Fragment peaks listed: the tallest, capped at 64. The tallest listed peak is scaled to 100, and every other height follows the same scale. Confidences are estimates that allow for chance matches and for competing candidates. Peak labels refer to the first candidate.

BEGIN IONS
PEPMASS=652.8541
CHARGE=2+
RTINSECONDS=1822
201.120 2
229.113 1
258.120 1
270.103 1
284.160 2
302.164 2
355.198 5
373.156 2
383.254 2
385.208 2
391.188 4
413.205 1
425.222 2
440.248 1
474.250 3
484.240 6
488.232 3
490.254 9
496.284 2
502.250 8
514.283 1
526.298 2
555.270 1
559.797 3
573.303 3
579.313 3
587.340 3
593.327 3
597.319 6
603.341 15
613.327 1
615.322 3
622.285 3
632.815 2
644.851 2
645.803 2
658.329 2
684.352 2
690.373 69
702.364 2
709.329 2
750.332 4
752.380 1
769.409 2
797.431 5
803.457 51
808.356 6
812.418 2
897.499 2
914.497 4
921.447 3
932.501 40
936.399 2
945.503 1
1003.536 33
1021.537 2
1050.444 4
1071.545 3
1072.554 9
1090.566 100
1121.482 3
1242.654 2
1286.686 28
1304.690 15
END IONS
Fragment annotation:
y3 391.188
y4 490.254
y5 603.341
y6 690.373
y7 803.457
y8 932.501
y9 1003.536
y10 1090.566
b3 302.164
b5 502.250
b6 615.322
b7 702.364
y8-H2O 914.497
y10-H2O 1072.554
y11-H2O++ 593.327
b3-H2O 284.160
b4-H2O 355.198
b5-H2O 484.240
b6-H2O 597.319
b7-H2O 684.352
b8-H2O 797.431
a5 474.250
a6 587.340
precursor 1304.690
internal LS 201.120
Candidate peptides:
* TLSAELSLVESR 99%
Formula: C55H97N15O21 | Precursor error: -3.6 ppm | Backbone bonds with an ion: 8 of 11 | Organism: Periconia digitata | Precursor neutral mass: 1303.694 Da | Residues whose order the peaks leave open: T1-L2, E10-R12

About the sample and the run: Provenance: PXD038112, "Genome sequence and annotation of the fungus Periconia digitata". organism=Periconia digitata. Experimental condition: strain: Y3 (CNCM I-4278); material: mycelium. The digestion used trypsin. Spectrometer: timsTOF Pro.